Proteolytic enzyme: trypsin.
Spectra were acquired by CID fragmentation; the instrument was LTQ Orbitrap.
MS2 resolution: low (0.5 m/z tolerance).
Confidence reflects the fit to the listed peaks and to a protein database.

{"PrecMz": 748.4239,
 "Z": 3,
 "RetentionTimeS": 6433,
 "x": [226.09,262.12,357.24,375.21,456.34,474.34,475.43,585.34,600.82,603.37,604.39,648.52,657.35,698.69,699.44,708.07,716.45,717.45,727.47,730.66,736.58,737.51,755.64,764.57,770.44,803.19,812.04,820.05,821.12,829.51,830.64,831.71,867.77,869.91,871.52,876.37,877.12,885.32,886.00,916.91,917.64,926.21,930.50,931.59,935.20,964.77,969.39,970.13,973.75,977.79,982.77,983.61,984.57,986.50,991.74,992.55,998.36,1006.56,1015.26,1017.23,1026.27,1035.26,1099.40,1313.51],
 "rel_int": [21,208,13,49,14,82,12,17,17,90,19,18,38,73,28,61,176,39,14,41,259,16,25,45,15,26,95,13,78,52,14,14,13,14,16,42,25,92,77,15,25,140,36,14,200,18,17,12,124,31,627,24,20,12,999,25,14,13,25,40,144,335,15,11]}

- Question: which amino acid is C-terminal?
  Arginine, symbol R.

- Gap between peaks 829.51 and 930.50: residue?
  The observed gap, 100.99, agrees with the residue mass of threonine (T), 101.05.

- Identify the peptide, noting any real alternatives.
  #1 TITPKNDTLTDLTIIEVLSR 99%

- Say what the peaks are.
  262.12 → y2+
375.21 → y3+
474.34 → y4+
475.43 → y4+ M+1
603.37 → y5+
604.39 → y5+ M+1
657.35 → b12++
708.07 → b13++
716.45 → y6+
717.45 → y6+ M+1
755.64 → b14-H2O++
764.57 → b14++
770.44 → b7+
812.04 → b15-H2O++
821.12 → b15++
829.51 → y7+
830.64 → y7+ M+1
885.32 → b16++
926.21 → b17-H2O++
930.50 → y8+
931.59 → y8+ M+1
935.20 → b17++
982.77 → b18-H2O++
984.57 → b9+
991.74 → b18++
1015.26 → y18++
1026.27 → b19-H2O++
1035.26 → b19++

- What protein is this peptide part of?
  Lipoxygenase (KIW84_045816, A0A9D4XP66, Pisum sativum), residues 766 to 785; it is shared, with other genes numbering 3.